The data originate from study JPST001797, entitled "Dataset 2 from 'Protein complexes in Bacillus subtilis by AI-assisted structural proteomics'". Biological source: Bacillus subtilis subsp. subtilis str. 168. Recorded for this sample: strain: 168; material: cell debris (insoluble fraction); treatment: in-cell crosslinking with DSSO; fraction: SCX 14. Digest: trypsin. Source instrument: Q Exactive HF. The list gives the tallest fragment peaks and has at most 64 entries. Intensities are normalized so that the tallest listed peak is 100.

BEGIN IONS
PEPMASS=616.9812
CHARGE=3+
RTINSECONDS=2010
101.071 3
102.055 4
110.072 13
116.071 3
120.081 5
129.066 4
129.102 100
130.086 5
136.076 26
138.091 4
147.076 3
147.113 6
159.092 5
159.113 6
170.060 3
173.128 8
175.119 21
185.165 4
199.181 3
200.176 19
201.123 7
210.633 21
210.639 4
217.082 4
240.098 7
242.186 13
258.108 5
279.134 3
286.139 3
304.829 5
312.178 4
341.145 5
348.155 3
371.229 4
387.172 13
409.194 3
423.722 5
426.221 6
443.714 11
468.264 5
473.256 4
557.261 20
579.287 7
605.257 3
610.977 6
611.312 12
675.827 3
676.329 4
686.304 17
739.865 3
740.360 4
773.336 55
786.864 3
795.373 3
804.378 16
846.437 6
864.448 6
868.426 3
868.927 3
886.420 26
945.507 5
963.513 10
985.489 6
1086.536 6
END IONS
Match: LKEQTYTVLSEMNHR
P(correct): 99%
Could also be: none
Molecular formula: C79H129N23O26S; Monoisotopic mass: 1847.9200 Da; Share of listed intensity explained: 62%; Protein: Putative transport protein YubA (yubA, O32086); Protein positions: 215-229; Taxon: Bacillus subtilis; Neutral mass: 1847.922 Da
Fragment assignments:
773.336  y6
136.076  Imm-Y
886.420  y7
175.119  y1
557.261  y4
686.304  y5
804.378  y13++
110.072  Imm-H
242.186  b2
387.172  y6++
611.312  precursor-H2O+++ 13C
443.714  y7++
963.513  b8
173.128  internal-TV-CO
579.287  y14+++
201.123  internal-TV
240.098  internal-EQ-H2O
426.221  y3
846.437  b7-H2O
610.977  precursor-H2O+++
864.448  b7
985.489  y8
1086.536  y9
945.507  b8-H2O
423.722  b7-H2O++
258.108  internal-EQ
371.229  b3
102.055  Imm-E
312.178  y2
473.256  b8-H2O++
217.082  internal-SE
676.329  y11++ 13C
868.927  y14++ 13C
795.373  y13-H2O++
409.194  y3-NH3
675.827  y11++
868.426  y14++
279.134  y4++
101.071  Imm-Q